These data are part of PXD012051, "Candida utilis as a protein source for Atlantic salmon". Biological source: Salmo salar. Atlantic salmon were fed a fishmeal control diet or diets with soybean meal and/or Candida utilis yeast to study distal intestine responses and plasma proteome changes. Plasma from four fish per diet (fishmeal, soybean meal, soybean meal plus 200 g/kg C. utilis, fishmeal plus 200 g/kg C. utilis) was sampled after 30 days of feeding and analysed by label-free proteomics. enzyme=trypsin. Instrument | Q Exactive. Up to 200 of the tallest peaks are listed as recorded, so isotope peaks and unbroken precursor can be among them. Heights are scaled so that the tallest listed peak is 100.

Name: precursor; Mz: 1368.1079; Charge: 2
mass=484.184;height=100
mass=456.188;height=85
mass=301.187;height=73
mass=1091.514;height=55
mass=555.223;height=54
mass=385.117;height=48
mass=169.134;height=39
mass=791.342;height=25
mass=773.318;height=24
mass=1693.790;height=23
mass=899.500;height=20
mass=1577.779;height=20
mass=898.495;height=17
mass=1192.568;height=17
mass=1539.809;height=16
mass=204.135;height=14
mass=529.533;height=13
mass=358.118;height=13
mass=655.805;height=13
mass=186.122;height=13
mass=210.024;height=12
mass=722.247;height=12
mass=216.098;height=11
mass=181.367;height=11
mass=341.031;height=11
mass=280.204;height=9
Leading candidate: C[Pyro-carbamidomethyl]GSPVASQC[Carbamidomethyl]IDGTLNTPEC[Carbamidomethyl]FKEPGK
Reliability: 0.35
Measured neutral mass: 2734.201 Da
Peaks accounted for: 186.122: y2-18 | 204.135: y2 | 216.098: int. SQ | 301.187: y3 | 385.117: b4 | 456.188: a5 | 484.184: b5 | 555.223: b6 | 791.342: int. PEC[Carbamidomethyl]FKE | 1091.514: y9 | 1192.568: y10 | 1577.779: y14